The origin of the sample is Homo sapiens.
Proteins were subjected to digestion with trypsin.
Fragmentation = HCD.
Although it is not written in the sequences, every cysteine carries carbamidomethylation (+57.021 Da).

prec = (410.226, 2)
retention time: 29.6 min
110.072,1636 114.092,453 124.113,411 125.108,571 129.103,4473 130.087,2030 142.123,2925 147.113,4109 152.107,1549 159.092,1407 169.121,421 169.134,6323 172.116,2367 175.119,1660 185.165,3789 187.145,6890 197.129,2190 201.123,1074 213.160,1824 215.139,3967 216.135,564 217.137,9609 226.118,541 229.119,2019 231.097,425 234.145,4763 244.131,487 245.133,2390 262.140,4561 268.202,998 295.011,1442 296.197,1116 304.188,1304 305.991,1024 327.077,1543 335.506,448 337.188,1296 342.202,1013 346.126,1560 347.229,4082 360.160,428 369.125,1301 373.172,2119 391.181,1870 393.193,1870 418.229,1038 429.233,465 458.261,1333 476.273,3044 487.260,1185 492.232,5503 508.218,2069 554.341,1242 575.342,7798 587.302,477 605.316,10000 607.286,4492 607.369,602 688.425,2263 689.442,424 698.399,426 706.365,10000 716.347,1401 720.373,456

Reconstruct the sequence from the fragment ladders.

The 2+ precursor ion, m/z 410.226, has neutral mass 818.437 Da.

y ladder (C-terminus first), start = water + proton (19.018):
y1 147.113: +128.095 = K
y2 262.140: +115.027 = D
y3 391.181: +129.041 = E
y4 492.232: +101.051 = T
y5 605.316: +113.084 = L/I
y6 706.365: +101.049 = T
What remains between the final y ion and the whole peptide (MH+)? 113.08 = L/I

The matched sequence, LTLTEDK, has a theoretical mass of 818.439 Da. The ladders do not distinguish L from I.

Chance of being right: 99%
Annotated peaks: y1+ (147.113); y2+ (262.140); y3+ (391.181); y4+ (492.232); y5+ (605.316); y6+ (706.365); b2+ (215.139); y1-H2O+ (129.103); y1-NH3+ (130.087); y2-H2O+ (244.131); y3-H2O+ (373.172); y5-H2O+ (587.302); b2-H2O+ (197.129); a2+ (187.145); internal TED (346.126)